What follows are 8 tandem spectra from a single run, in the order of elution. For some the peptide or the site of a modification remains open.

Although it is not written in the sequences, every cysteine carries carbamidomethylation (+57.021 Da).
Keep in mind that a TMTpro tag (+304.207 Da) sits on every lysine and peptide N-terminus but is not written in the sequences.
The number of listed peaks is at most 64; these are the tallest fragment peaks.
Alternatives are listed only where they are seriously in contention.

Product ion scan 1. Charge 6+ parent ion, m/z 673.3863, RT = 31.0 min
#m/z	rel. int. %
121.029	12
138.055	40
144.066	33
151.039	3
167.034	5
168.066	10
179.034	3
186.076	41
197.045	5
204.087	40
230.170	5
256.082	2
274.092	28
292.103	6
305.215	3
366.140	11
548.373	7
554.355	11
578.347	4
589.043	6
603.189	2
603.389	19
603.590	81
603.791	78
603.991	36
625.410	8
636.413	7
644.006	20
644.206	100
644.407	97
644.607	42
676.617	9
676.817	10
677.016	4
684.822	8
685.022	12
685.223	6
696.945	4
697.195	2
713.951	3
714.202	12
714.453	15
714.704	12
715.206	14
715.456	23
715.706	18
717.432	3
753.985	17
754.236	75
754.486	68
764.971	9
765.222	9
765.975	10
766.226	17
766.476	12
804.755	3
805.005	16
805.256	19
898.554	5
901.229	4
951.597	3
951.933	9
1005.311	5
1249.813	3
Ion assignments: nothing assigned
Potential peptides: no confident match

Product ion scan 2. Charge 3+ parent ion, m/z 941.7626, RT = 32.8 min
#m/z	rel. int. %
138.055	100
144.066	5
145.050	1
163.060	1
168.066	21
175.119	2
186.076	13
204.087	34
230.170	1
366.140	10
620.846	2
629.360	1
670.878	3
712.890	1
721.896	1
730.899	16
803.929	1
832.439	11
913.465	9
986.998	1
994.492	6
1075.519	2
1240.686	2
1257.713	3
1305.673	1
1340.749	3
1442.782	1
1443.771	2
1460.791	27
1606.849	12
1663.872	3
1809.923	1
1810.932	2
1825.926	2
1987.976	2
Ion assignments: nothing assigned
Potential peptides: no peptide assigned

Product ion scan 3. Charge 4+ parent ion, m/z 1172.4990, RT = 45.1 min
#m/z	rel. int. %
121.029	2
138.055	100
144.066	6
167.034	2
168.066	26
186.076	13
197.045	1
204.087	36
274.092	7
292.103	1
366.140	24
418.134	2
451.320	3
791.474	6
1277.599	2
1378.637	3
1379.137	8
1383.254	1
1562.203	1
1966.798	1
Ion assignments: nothing assigned
Potential peptides: not identified

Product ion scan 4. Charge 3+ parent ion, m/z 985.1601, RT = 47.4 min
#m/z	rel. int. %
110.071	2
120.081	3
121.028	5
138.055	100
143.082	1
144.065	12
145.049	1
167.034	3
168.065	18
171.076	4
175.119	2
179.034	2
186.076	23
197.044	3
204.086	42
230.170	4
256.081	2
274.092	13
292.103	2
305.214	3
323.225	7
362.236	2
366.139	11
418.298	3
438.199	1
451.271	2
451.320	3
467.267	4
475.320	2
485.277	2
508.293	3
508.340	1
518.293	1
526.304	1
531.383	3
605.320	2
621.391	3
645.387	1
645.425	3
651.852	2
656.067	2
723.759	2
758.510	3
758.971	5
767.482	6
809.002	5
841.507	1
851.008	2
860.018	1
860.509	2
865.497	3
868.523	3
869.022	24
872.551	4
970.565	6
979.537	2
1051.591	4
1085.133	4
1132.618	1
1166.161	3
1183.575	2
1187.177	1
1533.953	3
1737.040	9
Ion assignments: 451.320 is y1+ | 418.298 is b1+ | 531.383 is b2+ | 645.425 is b3+ | 758.510 is b4+ | 872.551 is b5+ | 645.387 is y3-NH3+ | 138.055 is HexNAc fragment | 144.065 is HexNAc fragment | 168.065 is HexNAc-2H2O | 186.076 is HexNAc-H2O | 204.086 is HexNAc | 366.139 is HexHexNAc | 767.482 is Y0++ | 869.022 is Y1++ | 970.565 is Y2++ | 1051.591 is Y3++ | 1132.618 is Y4++ | 1533.953 is Y0+ | 1737.040 is Y1+ | 305.214 is cleaved tag
Potential peptides:
#1 LLNINPNK carrying about 1420 Da of N-glycan of unsettled composition [90%]

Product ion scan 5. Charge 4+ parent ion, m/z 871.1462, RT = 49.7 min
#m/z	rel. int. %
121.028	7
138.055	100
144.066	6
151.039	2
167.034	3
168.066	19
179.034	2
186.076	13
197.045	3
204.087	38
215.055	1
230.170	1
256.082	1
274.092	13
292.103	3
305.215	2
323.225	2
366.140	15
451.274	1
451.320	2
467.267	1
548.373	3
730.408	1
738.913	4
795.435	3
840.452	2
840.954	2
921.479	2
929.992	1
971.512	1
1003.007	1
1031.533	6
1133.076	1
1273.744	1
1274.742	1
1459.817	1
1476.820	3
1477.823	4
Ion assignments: 451.320 is y1+ | 795.435 is y4+ | 138.055 is HexNAc fragment | 144.066 is HexNAc fragment | 168.066 is HexNAc-2H2O | 186.076 is HexNAc-H2O | 204.087 is HexNAc | 366.140 is HexHexNAc | 929.992 is Y0++ | 1031.533 is Y1++ | 1133.076 is Y2++ | 305.215 is cleaved tag
Potential peptides:
#1 LGNWSAMPSCK plus an N-glycan near 1623 Da; its composition is open [90%]

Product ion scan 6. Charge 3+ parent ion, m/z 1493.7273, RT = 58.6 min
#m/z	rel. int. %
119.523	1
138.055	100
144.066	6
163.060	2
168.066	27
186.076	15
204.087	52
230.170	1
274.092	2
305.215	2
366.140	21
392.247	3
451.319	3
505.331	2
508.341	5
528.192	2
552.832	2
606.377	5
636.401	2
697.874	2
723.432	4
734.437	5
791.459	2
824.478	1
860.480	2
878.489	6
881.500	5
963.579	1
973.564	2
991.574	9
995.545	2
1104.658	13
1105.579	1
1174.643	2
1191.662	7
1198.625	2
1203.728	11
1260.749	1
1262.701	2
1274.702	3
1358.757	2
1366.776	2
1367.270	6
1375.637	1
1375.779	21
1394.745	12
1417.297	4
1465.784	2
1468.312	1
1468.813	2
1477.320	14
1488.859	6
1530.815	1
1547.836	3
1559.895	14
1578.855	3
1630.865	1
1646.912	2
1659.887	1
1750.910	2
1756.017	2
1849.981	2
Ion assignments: 451.319 is y1+ | 508.341 is y2+ | 636.401 is y3+ | 723.432 is y4+ | 824.478 is y5+ | 881.500 is y6+ | 995.545 is y7+ | 1191.662 is y9+ | 1262.701 is y10+ | 1547.836 is y13+ | 1646.912 is y14+ | 392.247 is b1+ | 505.331 is b2+ | 606.377 is b3+ | 734.437 is b4+ | 791.459 is b5+ | 878.489 is b6+ | 991.574 is b7+ | 1104.658 is b8+ | 1203.728 is b9+ | 1260.749 is b10+ | 1375.779 is b11+ | 1488.859 is b12+ | 1559.895 is b13+ | 1756.017 is b15+ | 1174.643 is y9-NH3+ | 1530.815 is y13-NH3+ | 860.480 is b6-H2O+ | 973.564 is b7-H2O+ | 1358.757 is b11-NH3+ | 963.579 is a7+ | 138.055 is HexNAc fragment | 144.066 is HexNAc fragment | 168.066 is HexNAc-2H2O | 186.076 is HexNAc-H2O | 204.087 is HexNAc | 366.140 is HexHexNAc | 528.192 is Hex2HexNAc | 1477.320 is Y1++ | 1578.855 is Y2++ | 1659.887 is Y3++ | 305.215 is cleaved tag
Potential peptides:
#1 SLTQGSLIVGDLAPVNGTSQGK carrying about 1728 Da of N-glycan of unsettled composition, taking the precursor as the M+1 isotope peak [90%]

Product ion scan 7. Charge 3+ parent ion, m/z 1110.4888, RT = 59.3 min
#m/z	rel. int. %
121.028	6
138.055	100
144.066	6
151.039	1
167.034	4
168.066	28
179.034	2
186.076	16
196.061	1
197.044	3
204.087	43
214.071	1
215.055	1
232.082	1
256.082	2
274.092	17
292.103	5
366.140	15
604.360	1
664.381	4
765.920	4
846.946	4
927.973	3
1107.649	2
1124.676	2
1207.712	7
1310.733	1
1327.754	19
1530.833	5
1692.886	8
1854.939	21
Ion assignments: nothing assigned
Potential peptides: no peptide assigned

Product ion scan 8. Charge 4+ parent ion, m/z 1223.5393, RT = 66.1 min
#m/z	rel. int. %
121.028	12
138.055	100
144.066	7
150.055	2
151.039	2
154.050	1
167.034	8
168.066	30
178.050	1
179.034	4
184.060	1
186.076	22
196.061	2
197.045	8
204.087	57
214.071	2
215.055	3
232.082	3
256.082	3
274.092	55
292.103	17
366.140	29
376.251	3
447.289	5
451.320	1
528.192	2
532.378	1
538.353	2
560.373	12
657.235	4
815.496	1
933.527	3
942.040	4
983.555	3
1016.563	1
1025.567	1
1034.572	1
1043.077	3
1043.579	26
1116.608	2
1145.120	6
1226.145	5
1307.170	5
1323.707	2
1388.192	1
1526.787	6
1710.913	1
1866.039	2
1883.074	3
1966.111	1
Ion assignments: 451.320 is y1+ | 538.353 is y2+ | 1323.707 is y10+ | 376.251 is b1+ | 447.289 is b2+ | 560.373 is b3+ | 815.496 is b6+ | 532.378 is a3+ | 138.055 is HexNAc fragment | 144.066 is HexNAc fragment | 168.066 is HexNAc-2H2O | 186.076 is HexNAc-H2O | 204.087 is HexNAc | 274.092 is NeuAc-H2O | 292.103 is NeuAc | 366.140 is HexHexNAc | 528.192 is Hex2HexNAc | 657.235 is HexHexNAcNeuAc | 942.040 is Y0++ | 1043.579 is Y1++ | 1116.608 is Y1+Fuc++ | 1145.120 is Y2++ | 1226.145 is Y3++ | 1307.170 is Y4++ | 1388.192 is Y5++ | 1883.074 is Y0+
Potential peptides:
#1 AAIPSALDTN[Glycan:HexNAc5Hex6Fuc1NeuAc3]SSK selected as M+1 [90%]
Intensity explained: 84%; Protein: Galectin-3-binding protein (LGALS3BP, Q08380); Residues whose order the peaks leave open: P4-A6, L7-S11

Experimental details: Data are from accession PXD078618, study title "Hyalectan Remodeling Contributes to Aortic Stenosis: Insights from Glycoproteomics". Species sampled: Homo sapiens. Conditions of this sample: material: aortic valve leaflet; extract: guanidine HCl extract, glycopeptide enriched (HILIC-Z); multiplexed groups: control valve, noncalcified and calcified regions of diseased valve, pooled reference. Protease for the digest: trypsin. Note that the data were acquired on Orbitrap Ascend with HCD fragmentation.